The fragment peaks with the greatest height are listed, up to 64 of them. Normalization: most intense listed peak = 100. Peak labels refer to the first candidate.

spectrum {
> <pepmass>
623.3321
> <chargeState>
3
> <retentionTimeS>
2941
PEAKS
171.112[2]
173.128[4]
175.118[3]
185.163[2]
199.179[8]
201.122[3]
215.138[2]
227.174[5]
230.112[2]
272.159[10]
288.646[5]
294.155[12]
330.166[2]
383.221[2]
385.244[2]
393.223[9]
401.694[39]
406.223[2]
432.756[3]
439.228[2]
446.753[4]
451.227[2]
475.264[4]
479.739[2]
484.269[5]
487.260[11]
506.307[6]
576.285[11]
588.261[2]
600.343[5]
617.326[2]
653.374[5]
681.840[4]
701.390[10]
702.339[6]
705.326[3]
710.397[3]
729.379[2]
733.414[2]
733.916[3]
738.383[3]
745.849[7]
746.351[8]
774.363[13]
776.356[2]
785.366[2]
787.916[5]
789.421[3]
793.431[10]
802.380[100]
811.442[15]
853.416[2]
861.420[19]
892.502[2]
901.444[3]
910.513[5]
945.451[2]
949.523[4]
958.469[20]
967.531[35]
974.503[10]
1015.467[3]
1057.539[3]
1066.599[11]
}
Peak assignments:
175.118  y1
439.228  y3
576.285  y4
288.646  y4²⁺
705.326  y5
802.380  y6
401.694  y6²⁺
901.444  y7
451.227  y7²⁺
958.469  y8
479.739  y8²⁺
1057.539  y9
681.840  y12²⁺
738.383  y13²⁺
787.916  y14²⁺
294.155  b2
393.223  b3
506.307  b4
653.374  b5
710.397  b6
811.442  b7
406.223  b7²⁺
910.513  b8
967.531  b9
484.269  b9²⁺
1066.599  b10
729.379  y13-H2O²⁺
793.431  b7-H2O
892.502  b8-H2O
446.753  b8-H2O²⁺
949.523  b9-H2O
475.264  b9-H2O²⁺
617.326  prec-H2O³⁺
173.128  TV-CO internal
201.122  TV internal
Leading candidate: K(+27.99)HVLFGTVGVPEHTYR, 0.65; or (+27.99)-KHVLFGTVGVPEHTYR, 0.20
These differ only in where the modification sits.
From protein: Thy-1 membrane glycoprotein (THY1, P04216) | Species: Homo sapiens

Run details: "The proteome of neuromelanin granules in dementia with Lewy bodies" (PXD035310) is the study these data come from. Sample: Homo sapiens. The peptides result from digestion with trypsin. MS instrument: Orbitrap Fusion Lumos | fragmentation: HCD.